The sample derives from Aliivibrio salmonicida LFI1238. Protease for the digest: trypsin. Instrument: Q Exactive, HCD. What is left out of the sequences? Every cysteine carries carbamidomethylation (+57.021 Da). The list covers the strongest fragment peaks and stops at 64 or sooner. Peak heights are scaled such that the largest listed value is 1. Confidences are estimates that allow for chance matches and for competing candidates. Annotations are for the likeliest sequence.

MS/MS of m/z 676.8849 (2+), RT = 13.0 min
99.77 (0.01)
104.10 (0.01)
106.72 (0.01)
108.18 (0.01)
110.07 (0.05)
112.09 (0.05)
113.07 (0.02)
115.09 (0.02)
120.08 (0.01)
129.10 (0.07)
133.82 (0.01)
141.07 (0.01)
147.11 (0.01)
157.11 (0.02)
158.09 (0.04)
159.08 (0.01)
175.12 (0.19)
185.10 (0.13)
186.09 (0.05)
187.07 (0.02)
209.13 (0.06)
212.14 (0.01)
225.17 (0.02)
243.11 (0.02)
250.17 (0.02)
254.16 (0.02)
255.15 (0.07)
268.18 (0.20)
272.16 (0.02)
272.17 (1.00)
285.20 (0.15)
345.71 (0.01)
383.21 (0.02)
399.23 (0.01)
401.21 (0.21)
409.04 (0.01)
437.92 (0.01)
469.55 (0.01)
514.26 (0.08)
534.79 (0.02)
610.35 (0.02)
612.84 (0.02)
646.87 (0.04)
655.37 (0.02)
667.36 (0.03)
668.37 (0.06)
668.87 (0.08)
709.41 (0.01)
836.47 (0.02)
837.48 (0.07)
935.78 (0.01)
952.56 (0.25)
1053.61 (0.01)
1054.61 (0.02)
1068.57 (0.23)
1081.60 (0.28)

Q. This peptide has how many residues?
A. Length: 11 residues.

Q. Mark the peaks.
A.
112.09,immonium R-NH3
157.11,y(1)-H2O
158.09,y(1)-NH3
175.12,y(1)
254.16,y(2)-H2O
255.15,y(2)-NH3
268.18,b(2)-NH3
272.17,y(2)
285.20,b(2)
383.21,y(3)-H2O
401.21,y(3)
534.79,y(9) 2+
612.84,y(10) 2+
668.37,parent-NH3 2+
668.87,parent-NH3 2+ isotope
952.56,b(8)
1053.61,a(9)
1054.61,a(9) isotope
1068.57,y(9)
1081.60,b(9)

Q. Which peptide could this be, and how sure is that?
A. KRPLLQTDEPR
Assignment confidence: near certain

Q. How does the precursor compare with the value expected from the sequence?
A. Computed m/z 676.8859, giving -1.4 ppm error.

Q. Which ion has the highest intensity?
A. Peak at m/z 272.17, assigned y(2): the last 2 residues (PR), charge 1+.

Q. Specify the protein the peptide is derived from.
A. Shikimate kinase (aroK, B6EM43), residues 119 to 129.

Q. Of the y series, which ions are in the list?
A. y1, y2, y3, y9 and y10.